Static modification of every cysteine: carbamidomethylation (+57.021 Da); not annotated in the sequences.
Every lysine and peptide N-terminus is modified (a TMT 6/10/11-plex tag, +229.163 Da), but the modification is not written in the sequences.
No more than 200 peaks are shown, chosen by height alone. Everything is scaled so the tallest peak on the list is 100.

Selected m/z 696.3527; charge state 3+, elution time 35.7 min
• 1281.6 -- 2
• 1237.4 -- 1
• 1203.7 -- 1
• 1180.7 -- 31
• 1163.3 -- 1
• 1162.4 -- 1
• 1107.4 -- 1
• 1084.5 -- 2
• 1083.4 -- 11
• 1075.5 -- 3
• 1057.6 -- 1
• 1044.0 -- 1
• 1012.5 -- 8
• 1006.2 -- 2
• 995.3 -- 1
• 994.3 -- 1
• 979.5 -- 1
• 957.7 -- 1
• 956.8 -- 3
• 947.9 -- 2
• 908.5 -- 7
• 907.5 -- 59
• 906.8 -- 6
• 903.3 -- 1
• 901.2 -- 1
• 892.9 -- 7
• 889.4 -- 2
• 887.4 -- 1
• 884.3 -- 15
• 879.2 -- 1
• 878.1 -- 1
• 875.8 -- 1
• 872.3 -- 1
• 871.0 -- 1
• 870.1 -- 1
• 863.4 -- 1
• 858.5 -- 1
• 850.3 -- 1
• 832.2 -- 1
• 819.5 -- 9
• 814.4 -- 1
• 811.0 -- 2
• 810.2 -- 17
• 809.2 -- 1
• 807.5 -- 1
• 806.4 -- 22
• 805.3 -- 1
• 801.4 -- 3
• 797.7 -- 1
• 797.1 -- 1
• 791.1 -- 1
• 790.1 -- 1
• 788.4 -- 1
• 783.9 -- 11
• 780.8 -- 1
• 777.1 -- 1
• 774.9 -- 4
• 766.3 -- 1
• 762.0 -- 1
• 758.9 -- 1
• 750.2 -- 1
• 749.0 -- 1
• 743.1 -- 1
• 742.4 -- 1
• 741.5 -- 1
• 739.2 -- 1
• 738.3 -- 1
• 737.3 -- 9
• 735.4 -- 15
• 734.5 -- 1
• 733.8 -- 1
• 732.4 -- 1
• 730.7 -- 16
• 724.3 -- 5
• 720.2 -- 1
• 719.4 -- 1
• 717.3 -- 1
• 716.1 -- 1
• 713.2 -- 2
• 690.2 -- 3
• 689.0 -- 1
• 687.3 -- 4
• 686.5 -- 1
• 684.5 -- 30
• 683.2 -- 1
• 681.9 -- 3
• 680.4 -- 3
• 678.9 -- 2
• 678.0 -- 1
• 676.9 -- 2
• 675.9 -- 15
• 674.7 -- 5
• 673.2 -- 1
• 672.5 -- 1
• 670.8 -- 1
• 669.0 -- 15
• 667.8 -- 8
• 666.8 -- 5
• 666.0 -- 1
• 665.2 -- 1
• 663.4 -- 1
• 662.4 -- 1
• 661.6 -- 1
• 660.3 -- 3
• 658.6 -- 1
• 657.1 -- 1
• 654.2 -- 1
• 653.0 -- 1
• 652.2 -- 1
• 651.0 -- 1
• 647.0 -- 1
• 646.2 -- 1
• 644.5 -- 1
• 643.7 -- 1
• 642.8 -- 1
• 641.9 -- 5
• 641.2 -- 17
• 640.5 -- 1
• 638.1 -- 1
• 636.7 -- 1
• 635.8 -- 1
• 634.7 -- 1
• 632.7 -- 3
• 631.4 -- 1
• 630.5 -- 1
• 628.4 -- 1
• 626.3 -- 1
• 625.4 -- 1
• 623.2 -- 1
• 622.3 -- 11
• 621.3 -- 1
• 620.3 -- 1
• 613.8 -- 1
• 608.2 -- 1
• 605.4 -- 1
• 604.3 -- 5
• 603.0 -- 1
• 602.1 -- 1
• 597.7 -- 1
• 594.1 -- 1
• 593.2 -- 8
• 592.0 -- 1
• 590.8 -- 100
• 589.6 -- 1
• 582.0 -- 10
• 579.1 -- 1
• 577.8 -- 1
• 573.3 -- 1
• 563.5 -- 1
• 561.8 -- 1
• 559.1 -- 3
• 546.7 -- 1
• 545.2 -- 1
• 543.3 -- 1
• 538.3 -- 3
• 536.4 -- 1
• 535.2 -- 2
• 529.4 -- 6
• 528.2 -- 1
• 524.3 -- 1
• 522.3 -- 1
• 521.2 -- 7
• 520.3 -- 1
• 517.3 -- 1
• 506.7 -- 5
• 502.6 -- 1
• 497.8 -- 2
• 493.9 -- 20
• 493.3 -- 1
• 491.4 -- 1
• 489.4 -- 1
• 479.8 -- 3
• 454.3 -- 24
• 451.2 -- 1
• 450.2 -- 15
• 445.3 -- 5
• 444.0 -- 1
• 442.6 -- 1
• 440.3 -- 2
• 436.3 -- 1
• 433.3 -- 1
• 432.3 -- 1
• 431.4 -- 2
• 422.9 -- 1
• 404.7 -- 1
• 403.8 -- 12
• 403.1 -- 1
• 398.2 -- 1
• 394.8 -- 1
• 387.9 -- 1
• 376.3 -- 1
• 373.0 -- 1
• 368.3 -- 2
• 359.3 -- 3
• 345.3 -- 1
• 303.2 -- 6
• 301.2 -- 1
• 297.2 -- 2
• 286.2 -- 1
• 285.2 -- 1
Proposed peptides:
* ASFSLATPAQM[Oxidation]DTAFQR 0.99
PTMs: oxidation on M11
Theoretical neutral mass: 2086.0356 Da
Mass error: +0.3 ppm
Backbone bonds with an ion: 10 of 16
Observed mass: 2086.036 Da
Order not shown by the fragments: A1-L5, D12-T13, Q16-R17
Matched peaks: y2 = 303.2, b6^2+ = 403.8, y3 = 450.2, y3 M+1 = 451.2, b7^2+ = 454.3, b8-H2O^2+ = 493.9, y8-H2O^2+ = 497.8, y8^2+ = 506.7, y4 = 521.2, y4 M+1 = 522.3, b9-H2O^2+ = 529.4, b9^2+ = 538.3, y10-H2O^2+ = 582.0, y10^2+ = 590.8, y5 or b4 = 622.3, y11^2+ = 641.2, b11-H2O^2+ = 666.8, b11^2+ = 675.9, b5 = 735.4, y6 = 737.3, y6 M+1 = 738.3, b13-H2O^2+ = 774.9, b13^2+ = 783.9, b6 = 806.4, b6 M+1 = 807.5, b14^2+ = 819.5, y7 = 884.3, b7-H2O = 889.4, b15^2+ = 892.9, b7 = 907.5, b7 M+1 = 908.5, y8 = 1012.5, b9 = 1075.5, y9 = 1083.4, y9 M+1 = 1084.5, y10 = 1180.7

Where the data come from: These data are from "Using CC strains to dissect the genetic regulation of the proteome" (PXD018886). Biological source: Mus musculus. Conditions of this sample: material: liver; strain: Collaborative Cross inbred strains (mixed); mixed: 10 Collaborative Cross mice of both sexes plus pooled reference channel. The protease here was trypsin. Acquisition: CID on Orbitrap Fusion Lumos. The fragment scans are low resolution (about ±0.5 m/z).